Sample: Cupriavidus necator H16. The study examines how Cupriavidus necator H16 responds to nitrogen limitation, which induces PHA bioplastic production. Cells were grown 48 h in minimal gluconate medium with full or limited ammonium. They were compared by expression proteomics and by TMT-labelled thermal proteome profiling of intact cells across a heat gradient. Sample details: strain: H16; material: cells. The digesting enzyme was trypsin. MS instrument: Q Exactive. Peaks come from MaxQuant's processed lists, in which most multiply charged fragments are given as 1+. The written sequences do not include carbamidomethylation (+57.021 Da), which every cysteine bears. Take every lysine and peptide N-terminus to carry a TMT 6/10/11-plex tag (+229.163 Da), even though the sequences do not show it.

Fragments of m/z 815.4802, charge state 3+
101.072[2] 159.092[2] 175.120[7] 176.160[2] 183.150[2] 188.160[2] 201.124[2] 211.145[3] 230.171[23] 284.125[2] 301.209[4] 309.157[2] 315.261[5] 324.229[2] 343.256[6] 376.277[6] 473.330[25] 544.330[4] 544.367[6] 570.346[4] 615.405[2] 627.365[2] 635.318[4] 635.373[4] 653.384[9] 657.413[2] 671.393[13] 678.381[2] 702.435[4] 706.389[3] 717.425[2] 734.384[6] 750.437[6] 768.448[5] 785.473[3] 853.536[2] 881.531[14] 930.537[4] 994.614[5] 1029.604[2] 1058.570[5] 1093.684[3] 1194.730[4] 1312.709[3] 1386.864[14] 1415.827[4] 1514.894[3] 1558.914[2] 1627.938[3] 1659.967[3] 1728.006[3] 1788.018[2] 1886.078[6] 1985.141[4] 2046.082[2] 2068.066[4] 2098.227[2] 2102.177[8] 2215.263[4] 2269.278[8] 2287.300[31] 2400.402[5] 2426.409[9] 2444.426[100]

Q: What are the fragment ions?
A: y1 (175.120) | y7 (717.425) | y9 (930.537) | y10 (1029.604) | y11 (1386.864) | y13 (1558.914) | y14 (1659.967) | y15 (1788.018) | y18 (2102.177) | b1 (343.256) | b3 (544.330) | b4 (657.413) | b5 (785.473) | b8 (1058.570) | b9 (1415.827) | b10 (1514.894) | b12 (1728.006) | b14 (1886.078) | b15 (1985.141) | b16 (2098.227) | b5-NH3 (768.448) | a1 (315.261) | precursor (2444.426) | imm Q (101.072) | intact tag (230.171)

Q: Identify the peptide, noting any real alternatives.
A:
#1 ISNLQTGDKVNVTGVLATR - 0.99

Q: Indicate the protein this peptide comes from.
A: Hypothetical lipoprotein (H16_B2304, Q0JYT8), residues 129 to 147.

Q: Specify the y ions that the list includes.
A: y1, y7, y9, y10, y11, y13, y14, y15 and y18.

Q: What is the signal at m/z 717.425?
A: m/z 717.425, ion y7, the last 7 residues (TGVLATR), charge 1+.